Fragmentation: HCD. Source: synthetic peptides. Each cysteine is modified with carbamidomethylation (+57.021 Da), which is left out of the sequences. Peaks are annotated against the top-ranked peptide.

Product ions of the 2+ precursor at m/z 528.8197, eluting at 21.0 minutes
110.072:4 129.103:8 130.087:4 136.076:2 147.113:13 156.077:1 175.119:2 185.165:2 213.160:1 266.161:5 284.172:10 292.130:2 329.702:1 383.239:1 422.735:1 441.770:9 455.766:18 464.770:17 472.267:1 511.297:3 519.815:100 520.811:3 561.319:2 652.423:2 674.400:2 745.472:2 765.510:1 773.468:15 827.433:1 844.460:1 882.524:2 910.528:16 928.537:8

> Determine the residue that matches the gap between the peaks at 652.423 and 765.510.
The two peaks differ by 113.087; this matches leucine or isoleucine (L/I), residue mass 113.084.

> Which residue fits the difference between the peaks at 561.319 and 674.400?
gap=113.081; residue=leucine or isoleucine (L/I); residue mass=113.084

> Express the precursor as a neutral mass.
1055.625 Da, where the mass equals 2 times (m/z − 1.00728).

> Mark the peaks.
y1 147.11 | y2 284.17 | y3 383.24 | y5 652.42 | y6 765.51 | b3 292.13 | b5 561.32 | b6 674.40 | b7 773.47 | b8 910.53 | b8(2+) 455.77 | y1-18 129.10 | y1-17 130.09 | y2-18 266.16 | a7 745.47 | p-18(2+) 519.82 | int(IV-28) 185.17 | int(IV) 213.16 | immonium H 110.07 | immonium Y 136.08

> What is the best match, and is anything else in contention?
  GAYLRIVHK	0.99

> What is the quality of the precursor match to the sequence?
+0.8 ppm, based on a calculated m/z of 528.8193.

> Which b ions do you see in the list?
b3, b5, b6, b7 and b8.

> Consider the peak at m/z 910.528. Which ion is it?
Ion: b8. m/z: 910.528. Corresponds to the first 8 residues (GAYLRIVH), charge 1+.